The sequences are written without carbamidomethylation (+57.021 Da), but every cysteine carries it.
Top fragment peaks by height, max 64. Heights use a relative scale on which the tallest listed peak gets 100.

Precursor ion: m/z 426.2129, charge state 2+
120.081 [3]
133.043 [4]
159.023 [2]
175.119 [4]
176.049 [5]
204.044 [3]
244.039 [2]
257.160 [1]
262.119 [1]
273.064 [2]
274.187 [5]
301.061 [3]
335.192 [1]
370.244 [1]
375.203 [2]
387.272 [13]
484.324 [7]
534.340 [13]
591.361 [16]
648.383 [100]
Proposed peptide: (carb)-CGGFLVR
Probability correct: 0.90
Modified residues: carbamylation on the N-terminus
Formula: C36H58N12O10S
Calculated monoisotopic mass: 850.4120 Da
Error: -0.8 ppm
Matched intensity: 91%
Backbone bonds with an ion: 6 of 6
Source protein: Cathepsin G (CTSG, P08311)
Taxon: Homo sapiens
Measured neutral mass: 850.411 Da
Fragment ions: 120.081 -> imm. F | 133.043 -> imm. C(cam) | 175.119 -> y(1) | 176.049 -> a(1) | 204.044 -> b(1) | 257.160 -> y(2)-NH3 | 262.119 -> internal GGF | 274.187 -> y(2) | 370.244 -> y(3)-NH3 | 375.203 -> internal GGFL | 387.272 -> y(3) | 534.340 -> y(4) | 591.361 -> y(5) | 648.383 -> y(6)

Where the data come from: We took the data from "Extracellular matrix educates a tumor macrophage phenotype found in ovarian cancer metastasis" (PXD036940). Material from Homo sapiens was analysed. Sample details: clinical group: ovarian cancer metastasis; extract: ECM enrichment, urea solubilization, trypsin digest. Cleaved with trypsin. Recorded on Q Exactive.